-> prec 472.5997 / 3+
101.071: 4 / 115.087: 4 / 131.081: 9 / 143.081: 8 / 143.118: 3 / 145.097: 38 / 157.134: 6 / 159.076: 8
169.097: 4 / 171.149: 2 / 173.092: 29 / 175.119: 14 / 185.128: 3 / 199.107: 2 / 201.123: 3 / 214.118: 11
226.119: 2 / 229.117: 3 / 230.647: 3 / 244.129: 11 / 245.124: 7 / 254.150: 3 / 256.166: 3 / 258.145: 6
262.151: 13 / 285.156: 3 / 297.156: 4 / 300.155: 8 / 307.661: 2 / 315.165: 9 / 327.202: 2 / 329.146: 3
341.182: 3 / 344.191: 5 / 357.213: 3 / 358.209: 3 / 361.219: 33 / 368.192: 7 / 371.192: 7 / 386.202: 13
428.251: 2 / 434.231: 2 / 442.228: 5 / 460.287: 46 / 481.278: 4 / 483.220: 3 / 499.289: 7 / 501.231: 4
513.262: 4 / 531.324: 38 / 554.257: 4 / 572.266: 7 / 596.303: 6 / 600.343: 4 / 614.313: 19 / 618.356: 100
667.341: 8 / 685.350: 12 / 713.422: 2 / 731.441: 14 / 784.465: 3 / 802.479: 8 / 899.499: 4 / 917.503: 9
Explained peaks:
- y1 +R, 175.12
- y2 +S, 262.15
- y3 +V, 361.22
- y4 +V, 460.29
- y4^2+, 230.65
- y5 +A, 531.32
- y6 +S, 618.36
- y7 +L, 731.44
- y8 +A, 802.48
- y9 +D, 917.50
- b2 +TA, 173.09
- b3 +A, 244.13
- b4 +A, 315.17
- b5 +A, 386.20
- b6 +L, 499.29
- b7 +D, 614.31
- b8 +A, 685.35
- y2-NH3, 245.12
- y3-NH3, 344.19
- y6-H2O, 600.34
- y8-H2O, 784.47
- y9-H2O, 899.50
- b3-H2O, 226.12
- b4-H2O, 297.16
- b5-H2O, 368.19
- b6-H2O, 481.28
- b7-H2O, 596.30
- b8-H2O, 667.34
- a2, 145.10
- a5, 358.21
- internal-AA-CO, 115.09
- internal-SA-CO, 131.08
- internal-AA, 143.08
- internal-AL-CO, 157.13
- internal-SA, 159.08
- internal-AL, 185.13
- internal-LS, 201.12
- internal-AAA, 214.12
- internal-LD, 229.12
- internal-AAL, 256.17
- internal-SAV, 258.15
- internal-AAAA, 285.16
- internal-ALD, 300.16
- internal-AAAL, 327.20
- internal-SAVV, 357.21
- internal-AALD, 371.19
Best hit: TAAAALDALSAVVSR
Match probability: 0.99
Error: -0.5 ppm; Share of listed intensity explained: 90%; Bonds covered: 13 of 14; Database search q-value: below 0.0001; Protein's organism: Paracoccus denitrificans; Precursor neutral mass: 1414.777 Da; Order not fixed by the main ion series: T1-A2

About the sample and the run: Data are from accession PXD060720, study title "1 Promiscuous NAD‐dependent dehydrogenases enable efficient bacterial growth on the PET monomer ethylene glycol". Species: Paracoccus denitrificans SD1. Conditions of this sample: material: cells. Proteolysis: trypsin. Setup: Orbitrap Exploris 480, HCD.